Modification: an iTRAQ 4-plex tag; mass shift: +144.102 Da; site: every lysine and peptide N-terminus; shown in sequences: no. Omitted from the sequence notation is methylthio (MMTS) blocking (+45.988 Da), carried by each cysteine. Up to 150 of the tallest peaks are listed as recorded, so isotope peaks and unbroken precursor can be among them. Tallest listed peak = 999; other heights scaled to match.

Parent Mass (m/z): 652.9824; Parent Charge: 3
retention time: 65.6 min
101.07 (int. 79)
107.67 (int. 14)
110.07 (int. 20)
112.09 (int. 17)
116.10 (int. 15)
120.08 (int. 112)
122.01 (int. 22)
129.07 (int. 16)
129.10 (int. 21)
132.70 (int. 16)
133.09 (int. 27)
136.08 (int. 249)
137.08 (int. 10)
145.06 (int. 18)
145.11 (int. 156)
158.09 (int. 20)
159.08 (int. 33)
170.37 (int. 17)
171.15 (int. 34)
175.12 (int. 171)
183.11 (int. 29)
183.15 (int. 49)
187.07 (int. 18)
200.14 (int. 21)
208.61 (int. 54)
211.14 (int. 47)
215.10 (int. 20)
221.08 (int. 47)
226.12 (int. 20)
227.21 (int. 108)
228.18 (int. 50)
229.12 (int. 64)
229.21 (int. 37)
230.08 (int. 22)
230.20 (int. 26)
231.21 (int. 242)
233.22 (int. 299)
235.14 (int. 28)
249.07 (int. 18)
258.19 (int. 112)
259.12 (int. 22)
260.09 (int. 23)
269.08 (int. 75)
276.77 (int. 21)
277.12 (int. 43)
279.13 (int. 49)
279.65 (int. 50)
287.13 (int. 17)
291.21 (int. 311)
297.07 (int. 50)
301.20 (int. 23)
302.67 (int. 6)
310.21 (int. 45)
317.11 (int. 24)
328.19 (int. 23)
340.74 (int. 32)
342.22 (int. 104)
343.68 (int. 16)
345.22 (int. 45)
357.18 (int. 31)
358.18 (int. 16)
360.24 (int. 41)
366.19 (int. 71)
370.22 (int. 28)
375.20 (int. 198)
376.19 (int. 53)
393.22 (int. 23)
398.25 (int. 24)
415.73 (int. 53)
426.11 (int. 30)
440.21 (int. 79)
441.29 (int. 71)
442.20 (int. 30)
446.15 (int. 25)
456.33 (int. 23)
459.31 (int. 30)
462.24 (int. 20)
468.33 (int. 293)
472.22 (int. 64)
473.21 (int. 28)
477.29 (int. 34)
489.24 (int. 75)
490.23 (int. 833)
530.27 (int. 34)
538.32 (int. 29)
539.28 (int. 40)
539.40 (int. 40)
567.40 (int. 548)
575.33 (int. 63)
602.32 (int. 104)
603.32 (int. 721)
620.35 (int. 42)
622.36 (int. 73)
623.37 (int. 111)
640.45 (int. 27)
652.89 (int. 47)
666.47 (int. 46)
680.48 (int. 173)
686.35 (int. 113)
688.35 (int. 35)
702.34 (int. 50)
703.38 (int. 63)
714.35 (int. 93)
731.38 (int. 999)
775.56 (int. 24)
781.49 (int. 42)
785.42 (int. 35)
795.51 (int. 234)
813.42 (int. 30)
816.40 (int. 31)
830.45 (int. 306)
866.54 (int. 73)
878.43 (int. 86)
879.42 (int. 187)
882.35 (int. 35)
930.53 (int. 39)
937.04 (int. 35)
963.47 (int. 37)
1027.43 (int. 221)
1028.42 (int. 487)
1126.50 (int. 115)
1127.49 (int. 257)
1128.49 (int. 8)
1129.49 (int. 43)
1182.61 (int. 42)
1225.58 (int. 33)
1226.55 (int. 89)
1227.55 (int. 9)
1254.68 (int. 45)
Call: unknown

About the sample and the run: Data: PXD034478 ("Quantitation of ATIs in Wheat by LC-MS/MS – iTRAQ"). The study covers Triticum aestivum and Triticum turgidum subsp. durum. Experimental condition: material: wholemeal flour (grain); extract: total extractable protein (50% 1-propanol, Tris-HCl, DTT), tryptic peptides; itraq mix: control cultivar (114, 116) and ATI-silenced line (115, 117). The proteins had been digested by trypsin. Instrument = Q Exactive HF.